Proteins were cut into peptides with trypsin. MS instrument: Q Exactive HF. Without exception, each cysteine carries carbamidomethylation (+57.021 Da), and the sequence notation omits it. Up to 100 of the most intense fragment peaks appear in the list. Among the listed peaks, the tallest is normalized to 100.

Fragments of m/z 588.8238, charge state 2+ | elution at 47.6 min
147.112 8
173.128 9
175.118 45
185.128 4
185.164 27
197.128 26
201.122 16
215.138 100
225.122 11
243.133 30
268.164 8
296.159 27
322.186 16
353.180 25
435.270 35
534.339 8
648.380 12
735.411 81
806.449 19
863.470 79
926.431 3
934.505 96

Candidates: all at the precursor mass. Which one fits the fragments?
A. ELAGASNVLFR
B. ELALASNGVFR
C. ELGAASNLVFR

A
Count the b and y ions that match: 10 for A, 5 for B and 8 for C.

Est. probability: 99%
Assigned peaks: 175.12: y1; 185.13: LA internal; 215.14: a2; 225.12: b2-18; 243.13: b2; 296.16: b3-18; 322.19: y2; 353.18: b4-18; 435.27: y3; 534.34: y4; 648.38: y5; 735.41: y6; 806.45: y7; 863.47: y8; 934.51: y9